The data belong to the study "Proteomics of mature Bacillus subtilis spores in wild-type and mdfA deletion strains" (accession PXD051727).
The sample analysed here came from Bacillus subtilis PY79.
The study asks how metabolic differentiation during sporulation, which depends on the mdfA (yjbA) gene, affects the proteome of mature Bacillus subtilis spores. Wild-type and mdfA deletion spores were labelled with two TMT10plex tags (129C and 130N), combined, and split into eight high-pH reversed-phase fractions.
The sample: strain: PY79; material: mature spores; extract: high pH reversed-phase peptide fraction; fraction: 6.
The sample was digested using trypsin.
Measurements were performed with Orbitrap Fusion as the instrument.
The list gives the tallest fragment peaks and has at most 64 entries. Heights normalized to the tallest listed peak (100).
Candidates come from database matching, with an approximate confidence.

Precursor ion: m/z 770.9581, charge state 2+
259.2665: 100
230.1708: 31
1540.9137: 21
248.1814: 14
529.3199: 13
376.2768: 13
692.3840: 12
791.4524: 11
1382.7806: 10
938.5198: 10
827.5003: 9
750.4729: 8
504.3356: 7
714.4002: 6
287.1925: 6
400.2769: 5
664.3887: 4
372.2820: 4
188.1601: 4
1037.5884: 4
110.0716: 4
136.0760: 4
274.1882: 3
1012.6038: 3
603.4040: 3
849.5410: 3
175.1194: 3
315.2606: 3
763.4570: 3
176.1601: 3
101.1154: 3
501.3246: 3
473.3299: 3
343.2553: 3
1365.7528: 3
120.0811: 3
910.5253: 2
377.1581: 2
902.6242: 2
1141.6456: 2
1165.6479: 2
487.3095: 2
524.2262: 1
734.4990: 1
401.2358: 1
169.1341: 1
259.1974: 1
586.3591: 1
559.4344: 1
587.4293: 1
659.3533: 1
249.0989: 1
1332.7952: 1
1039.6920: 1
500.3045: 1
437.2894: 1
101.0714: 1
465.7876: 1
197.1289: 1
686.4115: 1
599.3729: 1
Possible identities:
1. (tmt)-GIEYVFVQK(tmt), 0.99
Modifications: a TMT 6/10/11-plex tag on the N-terminus and a TMT 6/10/11-plex tag on K9; Calculated mass: 1539.9067 Da; Error: -3.3 ppm; Intensity explained: 48%; Cleavages seen: 8 of 8; Protein's organism: Bacillus subtilis
Fragment annotation:
- tag ion, 230.1708
- p, 1540.9137
- b3, 529.3199
- y1, 376.2768
- b4, 692.3840
- b5, 791.4524
- b6, 938.5198
- y4, 750.4729
- y2, 504.3356
- b1, 287.1925
- b2, 400.2769
- a4, 664.3887
- a2, 372.2820
- b7, 1037.5884
- Y immonium, 136.0760
- y6, 1012.6038
- y3, 603.4040
- y5, 849.5410
- a5, 763.4570
- a3, 501.3246
- F immonium, 120.0811
- a6, 910.5253
- y7, 1141.6456
- b8, 1165.6479
- y2-NH3, 487.3095
- a1, 259.1974
- Q immonium, 101.0714